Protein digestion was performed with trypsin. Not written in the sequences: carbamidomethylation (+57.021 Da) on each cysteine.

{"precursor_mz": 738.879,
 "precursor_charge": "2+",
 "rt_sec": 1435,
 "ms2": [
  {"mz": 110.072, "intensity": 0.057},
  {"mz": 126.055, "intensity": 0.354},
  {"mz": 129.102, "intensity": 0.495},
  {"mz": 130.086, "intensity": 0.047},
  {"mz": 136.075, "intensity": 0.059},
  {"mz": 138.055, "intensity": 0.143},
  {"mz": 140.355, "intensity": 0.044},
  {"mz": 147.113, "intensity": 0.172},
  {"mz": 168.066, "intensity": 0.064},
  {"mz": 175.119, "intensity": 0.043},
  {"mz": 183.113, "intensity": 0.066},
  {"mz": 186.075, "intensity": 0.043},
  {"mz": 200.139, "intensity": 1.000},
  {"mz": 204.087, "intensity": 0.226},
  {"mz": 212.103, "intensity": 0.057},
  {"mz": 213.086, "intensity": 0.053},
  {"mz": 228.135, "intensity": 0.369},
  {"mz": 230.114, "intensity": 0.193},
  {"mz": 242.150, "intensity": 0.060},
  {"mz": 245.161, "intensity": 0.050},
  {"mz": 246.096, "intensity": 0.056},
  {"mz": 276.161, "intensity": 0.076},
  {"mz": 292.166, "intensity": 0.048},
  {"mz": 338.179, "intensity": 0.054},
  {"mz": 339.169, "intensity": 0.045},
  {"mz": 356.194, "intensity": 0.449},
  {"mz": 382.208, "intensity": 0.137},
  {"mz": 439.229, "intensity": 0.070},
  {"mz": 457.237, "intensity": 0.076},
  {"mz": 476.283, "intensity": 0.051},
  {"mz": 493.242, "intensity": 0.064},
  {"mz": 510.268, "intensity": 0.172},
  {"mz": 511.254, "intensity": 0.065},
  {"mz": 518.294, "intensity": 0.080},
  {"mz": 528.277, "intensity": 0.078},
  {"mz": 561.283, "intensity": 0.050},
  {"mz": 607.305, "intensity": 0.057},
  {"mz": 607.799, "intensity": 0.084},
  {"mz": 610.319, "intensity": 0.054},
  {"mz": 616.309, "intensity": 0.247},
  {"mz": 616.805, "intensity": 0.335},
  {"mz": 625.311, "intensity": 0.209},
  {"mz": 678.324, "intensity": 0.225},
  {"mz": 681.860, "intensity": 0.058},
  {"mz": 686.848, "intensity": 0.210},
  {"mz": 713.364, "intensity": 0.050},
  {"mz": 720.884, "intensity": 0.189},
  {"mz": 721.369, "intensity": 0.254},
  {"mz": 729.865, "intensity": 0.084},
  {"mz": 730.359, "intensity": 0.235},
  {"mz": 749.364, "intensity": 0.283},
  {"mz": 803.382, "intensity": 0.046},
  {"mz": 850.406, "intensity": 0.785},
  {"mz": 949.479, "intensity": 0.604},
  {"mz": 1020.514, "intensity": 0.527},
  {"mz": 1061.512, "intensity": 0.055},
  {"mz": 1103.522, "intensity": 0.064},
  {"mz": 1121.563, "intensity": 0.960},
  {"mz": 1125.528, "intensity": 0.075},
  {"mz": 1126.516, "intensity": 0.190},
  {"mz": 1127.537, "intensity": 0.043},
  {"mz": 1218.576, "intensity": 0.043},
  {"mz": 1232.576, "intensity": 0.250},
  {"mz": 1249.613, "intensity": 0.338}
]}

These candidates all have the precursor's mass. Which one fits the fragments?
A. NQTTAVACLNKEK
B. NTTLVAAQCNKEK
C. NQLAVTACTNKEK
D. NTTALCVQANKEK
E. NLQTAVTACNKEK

E = NLQTAVTACNKEK. Number of matched b and y ions: 4 for A, 5 for B, 8 for C, 4 for D and 16 for E.

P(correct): 0.99
Peak annotations: 129.102 -> y1-H2O; 130.086 -> y1-NH3; 147.113 -> y1; 200.139 -> a2; 212.103 -> int. QT-H2O; 228.135 -> b2; 230.114 -> int. QT; 242.150 -> int. LQ; 338.179 -> b3-H2O; 339.169 -> b3-NH3; 356.194 -> b3; 439.229 -> b4-H2O; 457.237 -> b4; 510.268 -> b5-H2O; 511.254 -> b5-NH3; 518.294 -> y4; 528.277 -> b5; 561.283 -> y10^2; 610.319 -> b6-NH3; 616.309 -> y11-H2O^2; 616.805 -> y11-NH3^2; 625.311 -> y11^2; 678.324 -> y5; 681.860 -> y12^2; 729.865 -> parent-H2O^2; 730.359 -> parent-NH3^2; 749.364 -> y6; 850.406 -> y7; 949.479 -> y8; 1020.514 -> y9; 1121.563 -> y10; 1249.613 -> y11